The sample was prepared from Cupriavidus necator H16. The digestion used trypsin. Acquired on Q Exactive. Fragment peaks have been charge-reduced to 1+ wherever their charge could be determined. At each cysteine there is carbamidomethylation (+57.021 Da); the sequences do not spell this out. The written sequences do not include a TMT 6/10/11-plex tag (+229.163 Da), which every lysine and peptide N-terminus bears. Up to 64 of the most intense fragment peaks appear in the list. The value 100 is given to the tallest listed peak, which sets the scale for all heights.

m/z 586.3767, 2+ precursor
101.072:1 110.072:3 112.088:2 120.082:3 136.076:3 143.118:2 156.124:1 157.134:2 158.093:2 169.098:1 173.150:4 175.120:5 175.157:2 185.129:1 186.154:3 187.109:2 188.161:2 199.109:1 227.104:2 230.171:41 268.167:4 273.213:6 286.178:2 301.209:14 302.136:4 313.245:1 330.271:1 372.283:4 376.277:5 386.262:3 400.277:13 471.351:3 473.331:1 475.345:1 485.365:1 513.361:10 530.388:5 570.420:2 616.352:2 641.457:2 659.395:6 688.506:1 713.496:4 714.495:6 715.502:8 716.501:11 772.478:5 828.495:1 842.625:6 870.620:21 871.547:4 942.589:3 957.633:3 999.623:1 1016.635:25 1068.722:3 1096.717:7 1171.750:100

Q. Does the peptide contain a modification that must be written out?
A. Negative.

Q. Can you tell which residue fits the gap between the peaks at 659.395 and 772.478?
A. A residue mass of 113.084, that of leucine or isoleucine (L/I), matches the observed gap of 113.083.

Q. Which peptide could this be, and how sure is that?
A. AVLKPEG
How sure: very strong
Could also be: none found

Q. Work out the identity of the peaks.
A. y3 302.136; y4 659.395; y5 772.478; y6 871.547; b1 301.209; b2 400.277; b3 513.361; b4 870.620; b6 1096.717; a1 273.213; a2 372.283; a3 485.365; a4 842.625; a6 1068.722; precursor 1171.750; int. VLK 570.420; intact tag 230.171

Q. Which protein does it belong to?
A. OmpA family protein (H16_A0788, Q0KDI6), residues 107 to 113.